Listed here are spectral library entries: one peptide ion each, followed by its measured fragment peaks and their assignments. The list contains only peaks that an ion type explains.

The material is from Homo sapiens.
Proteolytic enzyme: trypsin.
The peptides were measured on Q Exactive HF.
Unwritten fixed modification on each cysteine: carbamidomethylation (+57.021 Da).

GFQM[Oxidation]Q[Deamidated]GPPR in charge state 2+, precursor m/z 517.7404
```text
[426.246 100] = y4
[177.102 82] = a2
[175.119 56] = y1
[369.225 47] = y3
[555.289 15] = y5
[766.385 13] = y7-CH4SO
[638.325 11] = y6-CH4SO
[702.323 10] = y6
[187.072 9] = internal Q[Deamidated]G
[155.081 9] = internal GP
[205.097 9] = b2
[830.382 6] = y7
[159.077 4] = internal Q[Deamidated]G-CO
```
Probability correct: 99%